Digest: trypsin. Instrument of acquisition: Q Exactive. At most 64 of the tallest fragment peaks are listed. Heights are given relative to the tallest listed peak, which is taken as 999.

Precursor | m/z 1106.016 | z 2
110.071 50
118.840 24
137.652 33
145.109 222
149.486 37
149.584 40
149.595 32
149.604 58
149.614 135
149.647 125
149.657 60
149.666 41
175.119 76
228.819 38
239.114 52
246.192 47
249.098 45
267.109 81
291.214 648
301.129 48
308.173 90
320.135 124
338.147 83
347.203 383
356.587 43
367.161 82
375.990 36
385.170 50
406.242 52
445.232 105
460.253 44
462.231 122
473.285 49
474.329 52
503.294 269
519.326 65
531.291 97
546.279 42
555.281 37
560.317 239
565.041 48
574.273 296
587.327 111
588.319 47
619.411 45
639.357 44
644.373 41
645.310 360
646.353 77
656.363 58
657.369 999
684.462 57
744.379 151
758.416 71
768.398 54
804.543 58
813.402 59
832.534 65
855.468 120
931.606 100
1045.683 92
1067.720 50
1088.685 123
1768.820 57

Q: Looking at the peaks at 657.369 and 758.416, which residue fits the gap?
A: The spacing of 101.047 matches threonine (T), whose residue mass is 101.048.

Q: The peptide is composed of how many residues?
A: Length: 17 residues.

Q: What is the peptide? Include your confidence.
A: {"[iTRAQ4plex]-YHEAVSYSC[Carbamidomethyl]DPTPGPDK[iTRAQ4plex]": "secure, 99%"}

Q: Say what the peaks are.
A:
imm H 110.071
whole tag 145.109
int. HE-CO 239.114
int. HE-H2O 249.098
int. HE 267.109
y(1) 291.214
b(1) 308.173
int. HEA-H2O 320.135
int. HEA 338.147
int. PGPD 367.161
y(2) 406.242
b(2) 445.232
y(3) 503.294
a(3) 546.279
y(4) 560.317
b(3) 574.273
y(5)-H2O 639.357
b(4) 645.310
y(5) 657.369
b(5) 744.379
y(6) 758.416
b(6)-H2O 813.402
y(7) 855.468

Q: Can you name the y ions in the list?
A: y1, y2, y3, y4, y5, y6 and y7.

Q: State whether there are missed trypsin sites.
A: None present.

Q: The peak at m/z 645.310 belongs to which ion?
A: Ion: b(4). m/z: 645.310. Corresponds to the first 4 residues (YHEA), charge 1+.